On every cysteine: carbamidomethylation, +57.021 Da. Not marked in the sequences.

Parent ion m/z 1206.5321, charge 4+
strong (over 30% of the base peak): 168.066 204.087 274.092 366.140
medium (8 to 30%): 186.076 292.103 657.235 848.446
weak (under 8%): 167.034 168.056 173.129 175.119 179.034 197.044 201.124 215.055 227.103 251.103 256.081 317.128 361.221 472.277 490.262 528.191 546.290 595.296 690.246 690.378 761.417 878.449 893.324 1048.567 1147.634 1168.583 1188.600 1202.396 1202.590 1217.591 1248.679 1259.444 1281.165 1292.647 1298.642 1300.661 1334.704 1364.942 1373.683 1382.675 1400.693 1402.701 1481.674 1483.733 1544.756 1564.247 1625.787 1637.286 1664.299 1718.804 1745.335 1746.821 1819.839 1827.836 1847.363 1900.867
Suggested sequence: GCVLLSYLN(+2424.87)ETVTVSASLESVR selected as M+1 [highly likely]
Modified residues: an N-glycan of composition HexNAc5Hex6Fuc1NeuAc1 on N9
Molecular formula: C196H325N33O103S
Monoisotopic mass: 4821.0929 Da
Cleavages seen: 10 of 21
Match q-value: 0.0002
Observed mass: 4822.099 Da (M+1 peak)
Order taken from the database: G1-V3, L4-E10, T13-V14, S17-L18, S20-V21
Matched peaks: HexNAc-2H2O oxonium at 168.066, int. LS-CO at 173.129, y1 at 175.119, HexNAc-H2O oxonium at 186.076, int. LS at 201.124, HexNAc oxonium at 204.087, int. SY at 251.103, NeuAc-H2O oxonium at 274.092, NeuAc oxonium at 292.103, b3 at 317.128, y3 at 361.221, HexHexNAc oxonium at 366.140, y4 at 490.262, Hex2HexNAc oxonium at 528.191, HexHexNAcNeuAc oxonium at 657.235, y6 at 690.378, y7 at 761.417, y8 at 848.446, y10 at 1048.567, y11 at 1147.634, y12 at 1248.679, Y1²⁺ at 1300.661, Y1+Fuc²⁺ at 1373.683, Y4²⁺ at 1564.247

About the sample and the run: Sample conditions: material: plasma. The enzyme used for digestion was trypsin. Fragmented using HCD.